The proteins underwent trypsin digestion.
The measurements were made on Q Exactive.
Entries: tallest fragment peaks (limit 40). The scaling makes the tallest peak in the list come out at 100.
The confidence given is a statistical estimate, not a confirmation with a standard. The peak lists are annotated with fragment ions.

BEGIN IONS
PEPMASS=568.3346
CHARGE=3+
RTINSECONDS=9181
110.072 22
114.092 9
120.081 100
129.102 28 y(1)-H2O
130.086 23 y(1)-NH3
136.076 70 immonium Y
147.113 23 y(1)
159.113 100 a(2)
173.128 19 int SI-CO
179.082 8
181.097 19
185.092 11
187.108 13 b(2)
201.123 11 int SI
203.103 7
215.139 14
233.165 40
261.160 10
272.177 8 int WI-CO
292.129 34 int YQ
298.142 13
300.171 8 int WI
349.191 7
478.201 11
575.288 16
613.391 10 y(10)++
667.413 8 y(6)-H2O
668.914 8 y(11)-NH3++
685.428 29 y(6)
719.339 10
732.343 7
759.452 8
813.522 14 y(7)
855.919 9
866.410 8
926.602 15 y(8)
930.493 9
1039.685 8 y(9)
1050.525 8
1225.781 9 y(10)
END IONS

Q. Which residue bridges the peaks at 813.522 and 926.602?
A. A difference of 113.080 is observed; it matches leucine or isoleucine (L/I), residue mass 113.084.

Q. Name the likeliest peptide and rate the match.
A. {"SVYQWIIKPQSIIK": 0.99}

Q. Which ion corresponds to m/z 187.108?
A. m/z 187.108 = b(2); the first 2 residues (SV), charge 1+.